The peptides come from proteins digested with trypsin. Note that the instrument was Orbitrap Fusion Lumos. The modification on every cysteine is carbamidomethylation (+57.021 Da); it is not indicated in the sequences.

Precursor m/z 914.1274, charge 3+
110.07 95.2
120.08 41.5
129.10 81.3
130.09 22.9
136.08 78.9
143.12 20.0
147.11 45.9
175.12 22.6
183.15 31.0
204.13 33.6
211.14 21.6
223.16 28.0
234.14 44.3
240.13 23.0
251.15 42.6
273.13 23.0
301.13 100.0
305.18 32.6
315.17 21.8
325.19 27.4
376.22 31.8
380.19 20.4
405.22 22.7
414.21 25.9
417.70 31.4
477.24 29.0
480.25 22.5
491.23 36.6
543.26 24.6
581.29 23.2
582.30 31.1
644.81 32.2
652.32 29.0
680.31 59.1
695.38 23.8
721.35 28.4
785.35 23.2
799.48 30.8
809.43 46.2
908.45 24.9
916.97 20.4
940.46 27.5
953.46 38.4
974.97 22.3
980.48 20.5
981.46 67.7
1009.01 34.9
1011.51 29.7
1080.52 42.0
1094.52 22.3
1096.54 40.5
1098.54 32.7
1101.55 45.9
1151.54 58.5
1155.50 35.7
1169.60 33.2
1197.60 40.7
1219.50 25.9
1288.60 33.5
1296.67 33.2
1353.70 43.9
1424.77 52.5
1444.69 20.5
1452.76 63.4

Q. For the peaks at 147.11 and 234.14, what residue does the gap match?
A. Observed 87.03, residue mass 87.03, matched to serine (S).

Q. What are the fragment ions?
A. 110.07 [imm H], 129.10 [y1-H2O], 130.09 [y1-NH3], 136.08 [imm Y], 147.11 [y1], 234.14 [y2], 305.18 [y3], 315.17 [int GGSI], 376.22 [y4], 405.22 [b8++], 582.30 [b6], 644.81 [y13++], 695.38 [b7], 809.43 [b8], 908.45 [prec-NH3+++], 940.46 [b9], 980.48 [y10], 1009.01 [b21++], 1011.51 [b10], 1080.52 [b11-H2O], 1094.52 [y11], 1098.54 [b11], 1101.55 [b23++], 1151.54 [y12], 1197.60 [b12], 1288.60 [y13], 1296.67 [b13], 1353.70 [b14], 1424.77 [a15], 1444.69 [y15], 1452.76 [b15]

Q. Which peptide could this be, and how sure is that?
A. [Gln->pyro-Glu]-QRGGSIINMASVVGVHGNAGQANYAASK
Posterior probability: 99%
Probable co-eluting peptide: YHLEHPGFPLNSQGDDFGM[Oxidation]TFEGK (3+), giving 204.13 [y2], 301.13 [b2], 414.21 [b3], 480.25 [y4], 543.26 [b4], 581.29 [y5], 680.31 [b5], 785.35 [y7], 981.46 [b8], 1219.50 [y11]